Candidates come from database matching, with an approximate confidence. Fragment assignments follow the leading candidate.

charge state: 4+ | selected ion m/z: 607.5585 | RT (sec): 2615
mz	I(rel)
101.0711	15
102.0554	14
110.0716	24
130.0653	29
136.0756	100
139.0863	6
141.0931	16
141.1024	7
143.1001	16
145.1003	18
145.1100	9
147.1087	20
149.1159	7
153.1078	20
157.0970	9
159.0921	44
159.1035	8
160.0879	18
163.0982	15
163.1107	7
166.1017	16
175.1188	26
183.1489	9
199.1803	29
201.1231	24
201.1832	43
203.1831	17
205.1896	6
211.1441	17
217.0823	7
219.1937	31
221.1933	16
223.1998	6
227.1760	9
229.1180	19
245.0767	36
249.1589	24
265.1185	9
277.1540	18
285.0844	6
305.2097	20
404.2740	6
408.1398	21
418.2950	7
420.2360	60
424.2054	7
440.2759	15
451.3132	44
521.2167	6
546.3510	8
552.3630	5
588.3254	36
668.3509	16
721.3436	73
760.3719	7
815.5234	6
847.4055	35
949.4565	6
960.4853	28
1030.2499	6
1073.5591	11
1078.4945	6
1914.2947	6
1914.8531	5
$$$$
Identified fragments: y1 = 175.1188, y4 = 588.3254, y6 = 760.3719, y7 = 847.4055, y7^2 = 424.2054, y8 = 960.4853, y9 = 1073.5591, b1 = 420.2360, b3 = 721.3436, b5 = 949.4565, b6 = 1078.4945, DEY internal = 408.1398, imm(E) = 102.0554, imm(H) = 110.0716, imm(Y) = 136.0756, imm(W) = 159.0921, tag ion = 305.2097
Proposed sequence: [iTRAQ8plex]-DWDIDEYLILSGDHLYR (99%)
Mods: an iTRAQ 8-plex tag on the N-terminus
Theoretical neutral mass: 2426.2061 Da
Share of listed intensity explained: 43%
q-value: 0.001
Source protein: Glucose-1-phosphate adenylyltransferase (glgC, B0JJI5)
Location: 113-129

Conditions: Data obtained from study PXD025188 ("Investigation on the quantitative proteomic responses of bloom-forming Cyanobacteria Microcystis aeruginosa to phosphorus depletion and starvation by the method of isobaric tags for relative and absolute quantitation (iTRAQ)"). The sample was sourced from Microcystis aeruginosa. The sample: strain: FACHB-905; material: cells; medium: BG-11 with varied phosphorus; time: 7 days; mixed conditions: phosphorus 5.4 mg/L (2 replicates), 0.054 mg/L (3 replicates), 0 mg/L (3 replicates); fraction: SCX fraction 10. The sample was digested using trypsin. The instrument was Q Exactive HF, and the fragmentation method was HCD.